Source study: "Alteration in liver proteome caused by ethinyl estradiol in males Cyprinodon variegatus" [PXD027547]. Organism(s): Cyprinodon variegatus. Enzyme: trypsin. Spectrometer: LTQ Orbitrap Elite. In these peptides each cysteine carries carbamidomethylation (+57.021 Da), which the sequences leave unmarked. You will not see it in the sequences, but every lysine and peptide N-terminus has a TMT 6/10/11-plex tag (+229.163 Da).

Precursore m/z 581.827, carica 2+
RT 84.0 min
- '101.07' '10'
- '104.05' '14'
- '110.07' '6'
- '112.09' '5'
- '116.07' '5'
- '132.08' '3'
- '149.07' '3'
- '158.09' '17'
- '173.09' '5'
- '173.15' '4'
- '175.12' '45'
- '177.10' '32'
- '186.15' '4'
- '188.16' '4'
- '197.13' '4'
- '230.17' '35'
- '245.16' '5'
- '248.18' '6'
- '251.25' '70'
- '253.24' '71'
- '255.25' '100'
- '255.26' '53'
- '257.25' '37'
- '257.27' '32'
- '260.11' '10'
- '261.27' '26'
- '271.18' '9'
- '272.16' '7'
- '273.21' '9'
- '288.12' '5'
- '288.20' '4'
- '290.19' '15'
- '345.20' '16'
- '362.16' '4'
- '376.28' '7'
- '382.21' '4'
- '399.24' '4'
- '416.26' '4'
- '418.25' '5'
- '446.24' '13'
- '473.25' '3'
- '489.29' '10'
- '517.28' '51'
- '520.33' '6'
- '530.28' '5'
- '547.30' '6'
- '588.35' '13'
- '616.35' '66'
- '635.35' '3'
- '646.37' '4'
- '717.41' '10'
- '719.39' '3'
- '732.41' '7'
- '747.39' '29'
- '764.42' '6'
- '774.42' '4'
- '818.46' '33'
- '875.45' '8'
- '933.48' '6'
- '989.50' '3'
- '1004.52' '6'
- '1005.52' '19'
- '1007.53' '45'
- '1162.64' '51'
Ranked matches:
  DTAVMQLR [0.99]
Modifications: only the fixed ones; Elemental formula: C46[13C]4H88N13[15N]O15S; Share of listed intensity explained: 43%; Protein: Coatomer subunit alpha (A0A3Q2DRP1); Taxon: Cyprinodon variegatus; Precursor neutral mass: 1161.639 Da
Annotated peaks:
y1 175.12
y2 288.20
y3 416.26
y4 547.30
y5 646.37
y6 717.41
y7 818.46
b1 345.20
b2 446.24
b3 517.28
b4 616.35
b5 747.39
b6 875.45
y1-NH3 158.09
y2-NH3 271.18
y3-NH3 399.24
y4-NH3 530.28
a2 418.25
a3 489.29
a4 588.35
a5 719.39
precursor 1162.64
internal TAV 272.16
imm. Q 101.07
imm. M 104.05
imm. R-NH3 112.09
tag ion 230.17